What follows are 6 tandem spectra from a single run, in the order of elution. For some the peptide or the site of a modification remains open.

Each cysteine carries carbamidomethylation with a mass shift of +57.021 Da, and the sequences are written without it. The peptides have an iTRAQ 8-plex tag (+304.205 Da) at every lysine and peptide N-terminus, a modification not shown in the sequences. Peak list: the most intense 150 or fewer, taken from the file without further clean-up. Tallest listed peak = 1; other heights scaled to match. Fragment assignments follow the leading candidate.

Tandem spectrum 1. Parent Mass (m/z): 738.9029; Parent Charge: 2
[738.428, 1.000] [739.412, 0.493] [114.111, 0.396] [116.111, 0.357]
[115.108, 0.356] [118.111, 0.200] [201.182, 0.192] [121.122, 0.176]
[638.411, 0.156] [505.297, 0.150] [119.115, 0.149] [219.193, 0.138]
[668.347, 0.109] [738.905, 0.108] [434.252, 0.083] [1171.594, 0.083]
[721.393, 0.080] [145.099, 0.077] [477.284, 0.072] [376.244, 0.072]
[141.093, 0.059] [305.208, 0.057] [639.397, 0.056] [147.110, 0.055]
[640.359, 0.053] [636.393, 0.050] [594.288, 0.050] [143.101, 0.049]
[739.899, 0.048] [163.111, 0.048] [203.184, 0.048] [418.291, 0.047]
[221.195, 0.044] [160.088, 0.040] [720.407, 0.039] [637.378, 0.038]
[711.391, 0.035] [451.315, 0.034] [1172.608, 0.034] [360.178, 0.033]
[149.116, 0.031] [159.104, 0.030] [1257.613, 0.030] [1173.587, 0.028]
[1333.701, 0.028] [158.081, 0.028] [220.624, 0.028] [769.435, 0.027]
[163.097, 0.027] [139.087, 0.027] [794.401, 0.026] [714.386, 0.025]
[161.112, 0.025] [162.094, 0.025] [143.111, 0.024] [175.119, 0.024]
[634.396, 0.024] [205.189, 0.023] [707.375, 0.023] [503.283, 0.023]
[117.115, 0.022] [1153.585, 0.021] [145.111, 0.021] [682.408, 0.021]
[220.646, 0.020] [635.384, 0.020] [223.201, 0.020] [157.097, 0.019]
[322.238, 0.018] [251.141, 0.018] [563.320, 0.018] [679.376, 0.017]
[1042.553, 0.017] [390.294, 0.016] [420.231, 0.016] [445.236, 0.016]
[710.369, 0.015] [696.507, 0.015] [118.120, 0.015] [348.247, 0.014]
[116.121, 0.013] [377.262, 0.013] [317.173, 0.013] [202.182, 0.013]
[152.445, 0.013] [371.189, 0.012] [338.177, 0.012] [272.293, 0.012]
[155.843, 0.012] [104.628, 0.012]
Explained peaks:
451.315: y1 +K
682.408: y4 +GSS
769.435: y5 +S
1042.553: y7 +CL
434.252: b1 +E
594.288: b2 +C
707.375: b3 +L
794.401: b4 +S
679.376: a3
114.111: reporter
115.108: reporter
116.111: reporter
116.121: reporter
117.115: reporter
118.111: reporter
118.120: reporter
119.115: reporter
121.122: reporter
Match: ECLSGSSK isolated at M+1
Reliability: tentative

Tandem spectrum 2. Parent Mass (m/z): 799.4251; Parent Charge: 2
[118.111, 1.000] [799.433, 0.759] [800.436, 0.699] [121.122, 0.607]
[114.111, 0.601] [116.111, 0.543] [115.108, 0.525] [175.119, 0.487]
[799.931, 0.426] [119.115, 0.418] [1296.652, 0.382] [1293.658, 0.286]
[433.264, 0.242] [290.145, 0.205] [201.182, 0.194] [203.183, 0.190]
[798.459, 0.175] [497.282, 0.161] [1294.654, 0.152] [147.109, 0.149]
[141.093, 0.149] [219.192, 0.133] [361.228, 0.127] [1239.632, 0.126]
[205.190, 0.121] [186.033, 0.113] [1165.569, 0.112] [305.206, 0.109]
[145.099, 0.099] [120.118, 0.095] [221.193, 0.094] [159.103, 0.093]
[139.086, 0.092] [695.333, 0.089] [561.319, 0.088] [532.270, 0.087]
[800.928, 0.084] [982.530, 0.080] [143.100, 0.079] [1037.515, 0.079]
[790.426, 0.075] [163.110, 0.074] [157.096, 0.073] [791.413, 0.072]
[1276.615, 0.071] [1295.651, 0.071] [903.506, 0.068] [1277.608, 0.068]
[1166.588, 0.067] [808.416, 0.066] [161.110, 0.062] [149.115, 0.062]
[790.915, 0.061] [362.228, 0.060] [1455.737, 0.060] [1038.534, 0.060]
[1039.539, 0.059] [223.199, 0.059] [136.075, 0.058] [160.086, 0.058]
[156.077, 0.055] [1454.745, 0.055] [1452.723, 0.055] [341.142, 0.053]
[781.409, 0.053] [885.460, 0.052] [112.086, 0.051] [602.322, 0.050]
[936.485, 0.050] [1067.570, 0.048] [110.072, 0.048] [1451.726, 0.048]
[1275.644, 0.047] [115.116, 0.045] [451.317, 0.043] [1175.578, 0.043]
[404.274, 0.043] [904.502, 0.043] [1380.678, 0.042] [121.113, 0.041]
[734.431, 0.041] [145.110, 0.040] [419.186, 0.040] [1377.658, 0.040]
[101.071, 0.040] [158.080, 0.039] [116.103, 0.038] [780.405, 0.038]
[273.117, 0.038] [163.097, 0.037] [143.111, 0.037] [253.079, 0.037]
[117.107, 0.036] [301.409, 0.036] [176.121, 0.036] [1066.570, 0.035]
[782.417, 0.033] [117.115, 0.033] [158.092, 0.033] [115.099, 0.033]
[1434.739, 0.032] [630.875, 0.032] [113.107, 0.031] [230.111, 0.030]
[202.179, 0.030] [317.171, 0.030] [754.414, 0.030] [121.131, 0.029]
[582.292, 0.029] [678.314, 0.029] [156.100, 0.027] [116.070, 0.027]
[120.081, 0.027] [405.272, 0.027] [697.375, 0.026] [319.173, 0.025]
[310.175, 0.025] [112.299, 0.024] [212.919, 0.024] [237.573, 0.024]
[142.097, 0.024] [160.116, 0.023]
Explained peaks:
175.119: y1 +R
290.145: y2 +D
419.186: y3 +E
532.270: y4 +I
695.333: y5 +Y
808.416: y6 +L
936.485: y7 +Q
1037.515: y8 +T
1165.569: y9 +Q
433.264: b1 +Q
561.319: b2 +Q
790.426: b4 +TQ
903.506: b5 +L
1066.570: b6 +Y
158.092: y1-NH3
273.117: y2-NH3
678.314: y5-NH3
405.272: a1
790.915: precursor-NH3++
101.071: imm(Q)
112.086: imm(R-NH3)
136.075: imm(Y)
113.107: reporter
114.111: reporter
115.108: reporter
115.116: reporter
116.103: reporter
116.111: reporter
117.107: reporter
117.115: reporter
118.111: reporter
119.115: reporter
120.118: reporter
121.113: reporter
121.122: reporter
176.121: y1 iso1
791.413: precursor-NH3++ iso1
904.502: b5 iso1
Match: QQTQLYIEDR
Reliability: confident
PTMs: only the fixed ones; Bond coverage: 9 of 9; Order not fixed by the main ion series: none

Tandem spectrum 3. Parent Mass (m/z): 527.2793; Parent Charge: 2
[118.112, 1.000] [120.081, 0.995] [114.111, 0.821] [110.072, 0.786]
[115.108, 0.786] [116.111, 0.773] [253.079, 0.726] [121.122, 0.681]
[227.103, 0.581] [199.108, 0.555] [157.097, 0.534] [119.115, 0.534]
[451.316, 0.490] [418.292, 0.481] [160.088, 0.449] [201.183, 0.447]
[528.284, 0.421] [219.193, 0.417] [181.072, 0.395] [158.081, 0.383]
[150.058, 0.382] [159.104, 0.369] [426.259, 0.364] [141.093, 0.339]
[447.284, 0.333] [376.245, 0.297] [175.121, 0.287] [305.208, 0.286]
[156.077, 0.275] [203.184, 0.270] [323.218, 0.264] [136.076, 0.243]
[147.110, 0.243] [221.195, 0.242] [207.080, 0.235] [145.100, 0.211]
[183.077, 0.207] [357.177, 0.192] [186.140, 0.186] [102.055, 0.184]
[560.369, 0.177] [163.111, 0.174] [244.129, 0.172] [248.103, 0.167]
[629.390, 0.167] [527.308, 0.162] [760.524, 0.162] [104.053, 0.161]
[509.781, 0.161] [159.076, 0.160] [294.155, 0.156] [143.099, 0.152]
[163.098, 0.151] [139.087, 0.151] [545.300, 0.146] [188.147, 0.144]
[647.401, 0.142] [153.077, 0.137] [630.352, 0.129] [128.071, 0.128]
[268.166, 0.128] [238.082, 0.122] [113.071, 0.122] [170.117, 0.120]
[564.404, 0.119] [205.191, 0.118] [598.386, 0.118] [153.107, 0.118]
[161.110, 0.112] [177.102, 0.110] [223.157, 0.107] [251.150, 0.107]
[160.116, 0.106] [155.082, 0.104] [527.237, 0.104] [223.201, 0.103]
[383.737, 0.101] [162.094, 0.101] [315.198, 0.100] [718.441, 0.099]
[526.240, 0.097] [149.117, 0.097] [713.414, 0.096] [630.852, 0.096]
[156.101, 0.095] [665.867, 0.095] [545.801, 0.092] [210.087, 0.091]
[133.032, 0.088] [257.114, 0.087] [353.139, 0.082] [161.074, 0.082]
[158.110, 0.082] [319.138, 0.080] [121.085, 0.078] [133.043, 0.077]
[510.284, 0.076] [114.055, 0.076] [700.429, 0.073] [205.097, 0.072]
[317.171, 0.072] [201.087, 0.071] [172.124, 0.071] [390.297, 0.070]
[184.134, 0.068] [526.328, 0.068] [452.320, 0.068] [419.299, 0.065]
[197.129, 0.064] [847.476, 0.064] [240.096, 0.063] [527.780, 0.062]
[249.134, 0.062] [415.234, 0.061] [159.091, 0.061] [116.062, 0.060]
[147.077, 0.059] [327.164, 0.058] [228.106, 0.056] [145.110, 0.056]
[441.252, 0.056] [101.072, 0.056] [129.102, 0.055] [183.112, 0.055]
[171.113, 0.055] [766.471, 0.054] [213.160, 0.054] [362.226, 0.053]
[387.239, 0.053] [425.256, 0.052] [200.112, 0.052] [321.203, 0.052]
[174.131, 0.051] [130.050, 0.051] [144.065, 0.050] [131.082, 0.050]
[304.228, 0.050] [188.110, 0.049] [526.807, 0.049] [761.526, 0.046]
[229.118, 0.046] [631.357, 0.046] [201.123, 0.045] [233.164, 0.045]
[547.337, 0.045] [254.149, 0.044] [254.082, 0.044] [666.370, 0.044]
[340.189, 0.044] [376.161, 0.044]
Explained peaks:
150.058: y1 +M
207.080: y2 +G
376.245: b1 +A
447.284: b2 +A
560.369: b3 +L
647.401: b4 +S
718.441: b5 +A
847.476: b6 +E
629.390: b4-H2O
700.429: b5-H2O
102.055: imm(E)
104.053: imm(M)
114.111: reporter
115.108: reporter
116.111: reporter
118.112: reporter
119.115: reporter
121.122: reporter
Match: AALSAEGM
Reliability: fairly confident
PTMs: only the fixed ones; Bond coverage: 7 of 7; Order not fixed by the main ion series: none

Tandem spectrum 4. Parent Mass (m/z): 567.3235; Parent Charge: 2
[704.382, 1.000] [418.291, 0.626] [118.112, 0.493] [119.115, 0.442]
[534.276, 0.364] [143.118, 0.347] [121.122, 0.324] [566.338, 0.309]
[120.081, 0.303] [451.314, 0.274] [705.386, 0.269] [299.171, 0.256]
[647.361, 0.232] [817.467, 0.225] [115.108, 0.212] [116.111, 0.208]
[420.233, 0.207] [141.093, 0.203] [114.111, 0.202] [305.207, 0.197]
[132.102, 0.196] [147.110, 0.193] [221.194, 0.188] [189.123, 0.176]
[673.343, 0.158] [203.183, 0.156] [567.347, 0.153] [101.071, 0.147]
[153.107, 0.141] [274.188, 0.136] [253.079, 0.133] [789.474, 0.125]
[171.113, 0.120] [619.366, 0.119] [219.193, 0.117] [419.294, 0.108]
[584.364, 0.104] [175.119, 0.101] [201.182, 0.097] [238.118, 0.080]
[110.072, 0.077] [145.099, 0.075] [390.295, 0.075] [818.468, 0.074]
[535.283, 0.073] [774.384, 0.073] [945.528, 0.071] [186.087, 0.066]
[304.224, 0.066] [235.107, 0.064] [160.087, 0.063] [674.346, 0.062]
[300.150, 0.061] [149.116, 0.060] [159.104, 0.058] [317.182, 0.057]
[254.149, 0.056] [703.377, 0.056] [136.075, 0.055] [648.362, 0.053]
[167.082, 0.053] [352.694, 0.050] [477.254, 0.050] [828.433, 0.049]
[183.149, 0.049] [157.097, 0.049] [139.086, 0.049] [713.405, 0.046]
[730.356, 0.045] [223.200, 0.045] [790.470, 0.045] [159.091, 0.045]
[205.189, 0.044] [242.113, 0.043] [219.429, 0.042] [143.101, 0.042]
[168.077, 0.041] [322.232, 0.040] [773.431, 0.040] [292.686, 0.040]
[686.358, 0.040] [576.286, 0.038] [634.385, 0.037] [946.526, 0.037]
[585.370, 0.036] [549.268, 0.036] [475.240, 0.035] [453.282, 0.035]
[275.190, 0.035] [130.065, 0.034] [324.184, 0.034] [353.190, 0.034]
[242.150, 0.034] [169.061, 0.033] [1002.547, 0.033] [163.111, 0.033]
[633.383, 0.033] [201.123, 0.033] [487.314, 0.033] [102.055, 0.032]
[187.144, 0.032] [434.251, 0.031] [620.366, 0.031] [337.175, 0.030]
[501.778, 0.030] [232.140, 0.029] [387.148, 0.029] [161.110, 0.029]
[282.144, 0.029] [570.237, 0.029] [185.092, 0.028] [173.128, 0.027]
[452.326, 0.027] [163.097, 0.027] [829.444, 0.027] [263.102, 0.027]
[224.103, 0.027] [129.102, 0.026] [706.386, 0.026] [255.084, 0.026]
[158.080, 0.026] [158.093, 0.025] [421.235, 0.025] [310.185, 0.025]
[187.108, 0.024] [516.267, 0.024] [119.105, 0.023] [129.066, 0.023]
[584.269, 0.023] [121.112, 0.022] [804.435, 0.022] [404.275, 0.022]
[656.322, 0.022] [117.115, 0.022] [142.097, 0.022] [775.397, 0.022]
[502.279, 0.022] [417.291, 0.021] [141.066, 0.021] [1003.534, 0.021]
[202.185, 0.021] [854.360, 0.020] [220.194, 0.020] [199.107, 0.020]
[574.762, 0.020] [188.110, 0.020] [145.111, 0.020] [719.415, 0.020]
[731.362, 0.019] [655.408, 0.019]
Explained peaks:
132.102: y1 +I
189.123: y2 +G
317.182: y3 +Q
420.233: b1 +D
477.254: b2 +G
534.276: b3 +G
647.361: b4 +I
704.382: b5 +G
817.467: b6 +I
945.528: b7 +Q
1002.547: b8 +G
171.113: y2-H2O
299.171: y3-H2O
300.150: y3-NH3
516.267: b3-H2O
619.366: a4
789.474: a6
101.071: imm(Q)
114.111: reporter
115.108: reporter
116.111: reporter
117.115: reporter
118.112: reporter
119.105: reporter
119.115: reporter
121.112: reporter
121.122: reporter
421.235: b1 iso1
535.283: b3 iso1
620.366: a4 iso1
648.362: b4 iso1
705.386: b5 iso1
706.386: b5 iso2
818.468: b6 iso1
946.526: b7 iso1
Match: DGGIGIQGI
Reliability: confident
PTMs: only the fixed ones; Bond coverage: 8 of 8; Order not fixed by the main ion series: none

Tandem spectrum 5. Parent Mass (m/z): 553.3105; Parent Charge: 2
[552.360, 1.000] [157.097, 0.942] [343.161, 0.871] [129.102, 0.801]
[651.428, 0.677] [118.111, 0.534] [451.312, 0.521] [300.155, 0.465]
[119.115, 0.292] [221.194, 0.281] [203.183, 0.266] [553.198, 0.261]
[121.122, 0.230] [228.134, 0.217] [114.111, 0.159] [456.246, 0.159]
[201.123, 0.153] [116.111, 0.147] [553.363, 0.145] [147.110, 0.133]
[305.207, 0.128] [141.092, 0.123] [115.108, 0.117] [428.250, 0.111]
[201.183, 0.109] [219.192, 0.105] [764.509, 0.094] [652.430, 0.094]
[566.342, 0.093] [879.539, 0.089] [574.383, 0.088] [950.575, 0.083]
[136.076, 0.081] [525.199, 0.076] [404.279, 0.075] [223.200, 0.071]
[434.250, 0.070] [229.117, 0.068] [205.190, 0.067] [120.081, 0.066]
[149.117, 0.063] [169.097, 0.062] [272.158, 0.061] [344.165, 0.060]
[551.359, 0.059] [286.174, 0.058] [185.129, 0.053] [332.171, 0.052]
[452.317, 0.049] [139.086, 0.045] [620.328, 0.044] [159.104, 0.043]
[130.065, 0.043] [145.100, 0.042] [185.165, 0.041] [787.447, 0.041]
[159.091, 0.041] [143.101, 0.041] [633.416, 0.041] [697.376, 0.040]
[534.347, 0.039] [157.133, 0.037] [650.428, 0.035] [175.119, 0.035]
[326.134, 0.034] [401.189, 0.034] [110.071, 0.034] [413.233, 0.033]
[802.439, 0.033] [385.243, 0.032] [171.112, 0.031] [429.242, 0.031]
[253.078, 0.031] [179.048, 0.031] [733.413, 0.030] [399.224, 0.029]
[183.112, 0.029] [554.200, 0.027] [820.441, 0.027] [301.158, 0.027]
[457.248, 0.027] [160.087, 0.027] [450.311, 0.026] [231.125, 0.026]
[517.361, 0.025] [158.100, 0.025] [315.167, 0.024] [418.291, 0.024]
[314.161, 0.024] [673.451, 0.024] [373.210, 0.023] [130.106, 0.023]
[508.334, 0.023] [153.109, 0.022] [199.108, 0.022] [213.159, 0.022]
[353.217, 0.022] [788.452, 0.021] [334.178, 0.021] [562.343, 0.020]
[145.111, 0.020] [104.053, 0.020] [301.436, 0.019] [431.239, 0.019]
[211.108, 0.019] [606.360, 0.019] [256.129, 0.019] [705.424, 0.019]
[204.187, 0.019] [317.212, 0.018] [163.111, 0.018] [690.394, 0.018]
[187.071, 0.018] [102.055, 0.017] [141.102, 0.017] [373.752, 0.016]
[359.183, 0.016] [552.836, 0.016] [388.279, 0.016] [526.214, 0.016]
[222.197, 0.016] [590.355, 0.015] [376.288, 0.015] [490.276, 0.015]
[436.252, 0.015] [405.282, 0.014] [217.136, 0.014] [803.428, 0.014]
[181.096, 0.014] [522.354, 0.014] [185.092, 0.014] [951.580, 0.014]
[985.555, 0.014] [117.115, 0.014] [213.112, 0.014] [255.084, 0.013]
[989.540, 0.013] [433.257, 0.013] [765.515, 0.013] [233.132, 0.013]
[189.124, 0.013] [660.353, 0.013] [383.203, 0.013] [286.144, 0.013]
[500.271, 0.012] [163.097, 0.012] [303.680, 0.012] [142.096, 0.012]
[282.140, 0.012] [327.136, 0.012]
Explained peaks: no assignments
Match: no reliable match

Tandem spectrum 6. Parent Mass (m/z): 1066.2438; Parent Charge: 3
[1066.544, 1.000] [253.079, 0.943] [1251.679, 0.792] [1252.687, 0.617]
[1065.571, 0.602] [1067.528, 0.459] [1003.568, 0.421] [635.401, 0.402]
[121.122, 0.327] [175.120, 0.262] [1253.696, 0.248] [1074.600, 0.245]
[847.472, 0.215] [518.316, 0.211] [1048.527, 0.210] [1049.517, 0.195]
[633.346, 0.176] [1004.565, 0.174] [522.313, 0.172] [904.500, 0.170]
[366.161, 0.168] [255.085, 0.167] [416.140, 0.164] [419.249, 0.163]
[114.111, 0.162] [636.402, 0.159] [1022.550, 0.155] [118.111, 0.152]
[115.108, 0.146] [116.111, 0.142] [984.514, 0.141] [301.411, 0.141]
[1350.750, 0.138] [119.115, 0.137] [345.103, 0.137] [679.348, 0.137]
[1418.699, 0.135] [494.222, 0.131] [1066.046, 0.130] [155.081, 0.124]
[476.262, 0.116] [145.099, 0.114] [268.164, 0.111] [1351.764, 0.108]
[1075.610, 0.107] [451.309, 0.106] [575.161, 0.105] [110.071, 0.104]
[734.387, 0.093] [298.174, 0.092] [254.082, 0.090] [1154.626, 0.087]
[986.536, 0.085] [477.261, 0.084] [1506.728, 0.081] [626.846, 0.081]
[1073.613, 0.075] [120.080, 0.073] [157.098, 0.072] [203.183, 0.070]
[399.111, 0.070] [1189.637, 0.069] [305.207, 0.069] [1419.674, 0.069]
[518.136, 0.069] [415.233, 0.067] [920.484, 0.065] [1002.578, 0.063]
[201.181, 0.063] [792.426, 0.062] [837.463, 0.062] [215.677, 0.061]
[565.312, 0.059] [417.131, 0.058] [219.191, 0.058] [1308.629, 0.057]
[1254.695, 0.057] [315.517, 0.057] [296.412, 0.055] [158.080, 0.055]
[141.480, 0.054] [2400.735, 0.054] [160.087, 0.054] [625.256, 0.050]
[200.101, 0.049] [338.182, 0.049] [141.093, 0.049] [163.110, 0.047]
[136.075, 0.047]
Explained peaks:
175.120: y1 +R
522.313: y4 +PHL
635.401: y5 +L
837.463: y7 +SD
984.514: y8 +F
1154.626: y10 +GI
1251.679: y11 +P
1350.750: y12 +V
419.249: b1 +N
518.316: b2 +V
633.346: b3 +N[Deamidated]
734.387: b4 +T
847.472: b5 +I
904.500: b6 +G
1003.568: b7 +V
1074.600: b8 +A
1189.637: b9 +N[Deamidated]
1418.699: b11 +ND
986.536: b7-NH3
155.081: int PG
157.098: int GV
268.164: int PGI
345.103: int N[Deamidated]ND
415.233: int PGIF
416.140: int AN[Deamidated]ND
110.071: imm(H)
114.111: reporter
115.108: reporter
116.111: reporter
118.111: reporter
119.115: reporter
121.122: reporter
636.402: y5 iso1
1004.565: b7 iso1
1075.610: b8 iso1
1252.687: y11 iso1
1253.696: y11 iso2
1254.695: y11 iso3
1351.764: y12 iso1
Match: NVN[Deamidated]TIGVAN[Deamidated]NDITTIVPGIFSDLPHLR
Reliability: fairly confident
Runners-up: NVN[Deamidated]TIGVANN[Deamidated]DITTIVPGIFSDLPHLR (doubtful)
Too few site-determining ions to place the modification firmly.
PTMs: deamidation on N3 and deamidation on N9; Bond coverage: 18 of 26; Order not fixed by the main ion series: N10-D11, I12-I15, G18-I19, S21-D22, P24-L26

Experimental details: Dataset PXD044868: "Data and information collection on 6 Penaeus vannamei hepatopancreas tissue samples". Taxonomy: Penaeus vannamei. Experimental condition: material: hepatopancreas; treatment: white spot syndrome virus infection; time: 12 h post infection. Protein cleavage by trypsin. The peptides were measured on Q Exactive HF.